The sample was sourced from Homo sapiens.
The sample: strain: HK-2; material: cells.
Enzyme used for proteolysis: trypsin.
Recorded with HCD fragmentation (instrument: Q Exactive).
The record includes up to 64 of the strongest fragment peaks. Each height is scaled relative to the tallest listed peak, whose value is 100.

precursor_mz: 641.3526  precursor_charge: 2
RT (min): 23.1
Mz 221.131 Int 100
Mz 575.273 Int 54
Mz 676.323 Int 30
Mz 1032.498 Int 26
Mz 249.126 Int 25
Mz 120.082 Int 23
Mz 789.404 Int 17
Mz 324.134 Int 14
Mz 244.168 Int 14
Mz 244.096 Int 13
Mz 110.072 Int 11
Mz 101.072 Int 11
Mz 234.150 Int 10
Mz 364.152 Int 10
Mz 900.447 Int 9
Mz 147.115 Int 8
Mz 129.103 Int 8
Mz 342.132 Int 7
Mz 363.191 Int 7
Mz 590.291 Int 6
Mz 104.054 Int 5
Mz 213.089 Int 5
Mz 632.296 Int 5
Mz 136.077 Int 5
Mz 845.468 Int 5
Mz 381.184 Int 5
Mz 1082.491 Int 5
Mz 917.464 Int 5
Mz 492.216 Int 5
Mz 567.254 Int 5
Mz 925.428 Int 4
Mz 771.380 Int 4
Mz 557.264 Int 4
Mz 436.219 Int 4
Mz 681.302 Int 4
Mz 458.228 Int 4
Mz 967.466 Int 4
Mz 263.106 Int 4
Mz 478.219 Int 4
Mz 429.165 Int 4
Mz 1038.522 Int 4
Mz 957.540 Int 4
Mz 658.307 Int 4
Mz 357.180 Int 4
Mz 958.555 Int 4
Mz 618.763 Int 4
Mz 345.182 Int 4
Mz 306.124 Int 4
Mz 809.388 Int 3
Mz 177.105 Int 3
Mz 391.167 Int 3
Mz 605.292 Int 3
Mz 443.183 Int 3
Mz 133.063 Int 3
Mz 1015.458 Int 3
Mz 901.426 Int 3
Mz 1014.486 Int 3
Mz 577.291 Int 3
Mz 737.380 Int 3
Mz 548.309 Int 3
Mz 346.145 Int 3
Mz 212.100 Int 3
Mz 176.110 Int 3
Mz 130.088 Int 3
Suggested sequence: DAHLGSSSVALPK (75%)
Peak labels: 324.134: b3; 244.168: y2; 110.072: imm. H; 147.115: y1; 129.103: y1-H2O; 845.468: y9; 925.428: b10; 1038.522: b11; 958.555: y10; 306.124: b3-H2O; 548.309: y11^2; 130.088: y1-NH3